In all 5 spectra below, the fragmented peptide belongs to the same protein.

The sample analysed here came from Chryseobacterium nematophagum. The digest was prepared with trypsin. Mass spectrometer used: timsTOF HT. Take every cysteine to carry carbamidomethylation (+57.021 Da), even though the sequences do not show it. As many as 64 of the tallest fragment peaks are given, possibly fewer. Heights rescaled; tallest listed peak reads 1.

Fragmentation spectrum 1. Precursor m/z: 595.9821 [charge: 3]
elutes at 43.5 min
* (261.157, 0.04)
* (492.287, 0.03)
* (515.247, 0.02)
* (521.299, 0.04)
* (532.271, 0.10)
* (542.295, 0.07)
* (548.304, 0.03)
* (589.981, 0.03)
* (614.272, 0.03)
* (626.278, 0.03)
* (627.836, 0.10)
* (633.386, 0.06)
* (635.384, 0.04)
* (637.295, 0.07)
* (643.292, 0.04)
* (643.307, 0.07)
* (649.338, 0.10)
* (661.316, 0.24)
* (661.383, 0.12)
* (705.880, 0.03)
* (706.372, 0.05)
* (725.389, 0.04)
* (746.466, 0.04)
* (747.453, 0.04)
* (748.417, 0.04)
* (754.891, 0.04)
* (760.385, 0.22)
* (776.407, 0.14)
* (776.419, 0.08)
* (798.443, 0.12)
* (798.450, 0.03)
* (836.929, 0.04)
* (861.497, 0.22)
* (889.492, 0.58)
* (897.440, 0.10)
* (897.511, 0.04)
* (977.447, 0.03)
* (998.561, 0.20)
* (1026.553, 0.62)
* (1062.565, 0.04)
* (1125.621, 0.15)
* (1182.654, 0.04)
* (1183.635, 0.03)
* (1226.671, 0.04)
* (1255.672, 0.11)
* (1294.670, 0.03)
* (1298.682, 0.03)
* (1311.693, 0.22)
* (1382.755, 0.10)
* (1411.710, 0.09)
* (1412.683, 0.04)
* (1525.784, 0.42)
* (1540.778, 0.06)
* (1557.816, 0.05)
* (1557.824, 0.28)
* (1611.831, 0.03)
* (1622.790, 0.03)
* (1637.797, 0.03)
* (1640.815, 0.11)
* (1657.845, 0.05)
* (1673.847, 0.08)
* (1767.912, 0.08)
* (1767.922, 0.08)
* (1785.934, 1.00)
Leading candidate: IDFRPFIHVEGVDNK
Estimated probability: 0.99
Next best: none found
Ion assignments: 261.157 = y2+ | 515.247 = y5-NH3+ | 532.271 = y5+ | 589.981 = prec-H2O+++ | 627.836 = b10++ | 643.307 = y6-H2O+ | 661.316 = y6+ | 705.880 = b12++ | 748.417 = a6+ | 760.385 = y7+ | 776.407 = b6+ | 836.929 = y14++ | 861.497 = a7+ | 889.492 = b7+ | 897.440 = y8+ | 998.561 = a8+ | 1026.553 = b8+ | 1125.621 = b9+ | 1294.670 = b11-NH3+ | 1311.693 = b11+ | 1525.784 = b13+ | 1540.778 = y13-NH3+ | 1557.816 = y13+ | 1622.790 = b14-NH3+ | 1785.934 = prec+

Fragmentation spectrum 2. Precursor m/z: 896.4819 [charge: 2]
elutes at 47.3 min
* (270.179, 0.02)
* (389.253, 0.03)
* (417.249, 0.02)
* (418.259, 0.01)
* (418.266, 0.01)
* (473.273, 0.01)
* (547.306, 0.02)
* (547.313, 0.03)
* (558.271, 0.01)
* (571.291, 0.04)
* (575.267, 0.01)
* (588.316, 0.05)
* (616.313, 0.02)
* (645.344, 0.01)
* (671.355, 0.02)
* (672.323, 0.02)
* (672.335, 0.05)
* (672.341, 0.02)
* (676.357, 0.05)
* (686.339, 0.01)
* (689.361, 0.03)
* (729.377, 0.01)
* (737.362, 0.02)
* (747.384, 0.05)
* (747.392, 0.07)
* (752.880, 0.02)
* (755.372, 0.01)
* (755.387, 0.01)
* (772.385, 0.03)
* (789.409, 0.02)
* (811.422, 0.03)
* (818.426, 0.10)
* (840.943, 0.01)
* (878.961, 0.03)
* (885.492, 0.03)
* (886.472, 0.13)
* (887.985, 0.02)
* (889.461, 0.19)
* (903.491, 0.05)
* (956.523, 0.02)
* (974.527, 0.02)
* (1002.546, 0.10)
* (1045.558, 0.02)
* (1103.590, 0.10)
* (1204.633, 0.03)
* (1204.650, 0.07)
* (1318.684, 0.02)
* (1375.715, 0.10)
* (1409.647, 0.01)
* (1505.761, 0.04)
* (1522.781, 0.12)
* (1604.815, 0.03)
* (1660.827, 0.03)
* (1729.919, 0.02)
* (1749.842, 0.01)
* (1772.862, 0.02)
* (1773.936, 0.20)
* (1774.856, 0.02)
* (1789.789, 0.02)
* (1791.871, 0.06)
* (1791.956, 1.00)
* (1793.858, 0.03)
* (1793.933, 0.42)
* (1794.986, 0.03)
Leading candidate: IGVFGNTTLAAAEETGLK
Estimated probability: 0.99
Next best: none found
Ion assignments: 270.179 = b3+ | 389.253 = a4+ | 417.249 = b4+ | 418.266 = y4+ | 547.306 = y5+ | 571.291 = b6-NH3+ | 588.316 = b6+ | 671.355 = b7-H2O+ | 672.335 = b7-NH3+ | 676.357 = y6+ | 689.361 = b7+ | 729.377 = y7-H2O+ | 747.392 = y7+ | 752.880 = y15-H2O++ | 772.385 = b8-H2O+ | 811.422 = y16++ | 818.426 = y8+ | 885.492 = b9-H2O+ | 886.472 = b9-NH3+ | 889.461 = y9+ | 903.491 = b9+ | 956.523 = b10-H2O+ | 974.527 = b10+ | 1002.546 = y10+ | 1045.558 = b11+ | 1103.590 = y11+ | 1204.650 = y12+ | 1318.684 = y13+ | 1375.715 = y14+ | 1505.761 = y15-NH3+ | 1522.781 = y15+ | 1604.815 = y16-NH3+ | 1660.827 = y17-H2O+ | 1791.956 = prec+

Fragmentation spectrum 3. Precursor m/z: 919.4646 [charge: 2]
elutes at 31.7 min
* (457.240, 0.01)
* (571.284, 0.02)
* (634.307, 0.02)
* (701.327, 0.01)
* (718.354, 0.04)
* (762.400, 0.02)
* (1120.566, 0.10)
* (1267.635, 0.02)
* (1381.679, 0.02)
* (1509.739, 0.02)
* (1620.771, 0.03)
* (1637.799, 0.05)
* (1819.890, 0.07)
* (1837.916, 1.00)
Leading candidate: SLQQNFPNFKQEETK
Estimated probability: 0.99
Next best: none found
Ion assignments: 457.240 = b4+ | 571.284 = b5+ | 634.307 = y5+ | 701.327 = b6-NH3+ | 718.354 = b6+ | 762.400 = y6+ | 1120.566 = y9+ | 1267.635 = y10+ | 1381.679 = y11+ | 1509.739 = y12+ | 1620.771 = y13-NH3+ | 1637.799 = y13+ | 1837.916 = prec+

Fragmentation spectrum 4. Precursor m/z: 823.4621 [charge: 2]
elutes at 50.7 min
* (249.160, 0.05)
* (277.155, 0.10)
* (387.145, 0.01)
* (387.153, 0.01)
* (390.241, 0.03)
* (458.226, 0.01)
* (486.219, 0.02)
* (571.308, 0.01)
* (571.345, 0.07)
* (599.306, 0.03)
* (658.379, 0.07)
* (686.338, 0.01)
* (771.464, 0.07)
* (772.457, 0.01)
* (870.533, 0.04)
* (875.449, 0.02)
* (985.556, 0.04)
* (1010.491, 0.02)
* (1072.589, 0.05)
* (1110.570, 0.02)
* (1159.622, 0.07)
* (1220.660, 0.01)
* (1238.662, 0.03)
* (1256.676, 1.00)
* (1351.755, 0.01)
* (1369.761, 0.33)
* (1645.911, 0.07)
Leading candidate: YLLPSSDVLSPDIVK
Estimated probability: 0.99
Next best: none found
Ion assignments: 249.160 = a2+ | 277.155 = b2+ | 387.153 = int. PSSD | 390.241 = b3+ | 486.219 = int. PSSDV | 571.308 = y11-H2O++ | 571.345 = y5+ | 599.306 = int. PSSDVL | 658.379 = y6+ | 771.464 = y7+ | 870.533 = y8+ | 875.449 = b8+ | 985.556 = y9+ | 1072.589 = y10+ | 1159.622 = y11+ | 1238.662 = y12-H2O+ | 1256.676 = y12+ | 1351.755 = y13-H2O+ | 1369.761 = y13+ | 1645.911 = prec+

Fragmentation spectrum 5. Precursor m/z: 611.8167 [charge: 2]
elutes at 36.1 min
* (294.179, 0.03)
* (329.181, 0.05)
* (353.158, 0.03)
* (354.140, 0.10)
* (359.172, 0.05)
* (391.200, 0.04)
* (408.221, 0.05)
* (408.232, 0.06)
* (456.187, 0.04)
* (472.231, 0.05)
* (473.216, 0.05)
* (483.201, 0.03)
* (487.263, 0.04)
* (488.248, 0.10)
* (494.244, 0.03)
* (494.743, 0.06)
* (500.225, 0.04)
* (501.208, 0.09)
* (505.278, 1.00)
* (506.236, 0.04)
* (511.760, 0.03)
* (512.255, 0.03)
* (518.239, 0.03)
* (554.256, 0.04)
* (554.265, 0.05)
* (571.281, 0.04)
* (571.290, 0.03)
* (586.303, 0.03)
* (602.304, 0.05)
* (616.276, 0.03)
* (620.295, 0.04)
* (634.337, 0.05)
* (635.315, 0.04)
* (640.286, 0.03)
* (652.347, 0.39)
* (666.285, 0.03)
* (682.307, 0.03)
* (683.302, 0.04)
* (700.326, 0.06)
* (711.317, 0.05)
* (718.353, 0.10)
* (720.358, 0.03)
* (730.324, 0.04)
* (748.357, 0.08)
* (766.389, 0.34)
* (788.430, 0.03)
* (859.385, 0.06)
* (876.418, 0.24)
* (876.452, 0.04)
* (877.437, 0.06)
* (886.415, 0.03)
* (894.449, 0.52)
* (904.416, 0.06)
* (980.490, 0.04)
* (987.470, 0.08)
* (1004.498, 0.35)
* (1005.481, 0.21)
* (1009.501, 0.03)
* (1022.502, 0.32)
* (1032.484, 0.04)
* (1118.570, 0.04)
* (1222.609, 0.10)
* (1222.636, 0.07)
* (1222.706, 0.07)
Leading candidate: SLQQNFPNFK
Estimated probability: 0.99
Next best: none found
Ion assignments: 294.179 = y2+ | 329.181 = b3+ | 359.172 = int. NFP | 391.200 = y3-NH3+ | 408.221 = y3+ | 473.216 = int. NFPN | 487.263 = y4-H2O+ | 488.248 = y4-NH3+ | 505.278 = y4+ | 511.760 = y8++ | 518.239 = int. QQNF | 554.256 = b5-NH3+ | 571.281 = b5+ | 635.315 = y5-NH3+ | 652.347 = y5+ | 718.353 = b6+ | 766.389 = y6+ | 877.437 = y7-NH3+ | 894.449 = y7+ | 1005.481 = y8-NH3+ | 1022.502 = y8+ | 1118.570 = y9-NH3+

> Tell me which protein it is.
Uroporphyrinogen-III synthase (D1631_02310, A0A3M7TLA0).

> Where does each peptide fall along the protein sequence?
IDFRPFIHVEGVDNK (30-44), YLLPSSDVLSPDIVK (131-145), SLQQNFPNFK (188-197), SLQQNFPNFKQEETK (188-202), IGVFGNTTLAAAEETGLK (203-220).

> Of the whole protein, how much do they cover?
In residues: 63 of 246, or 26%.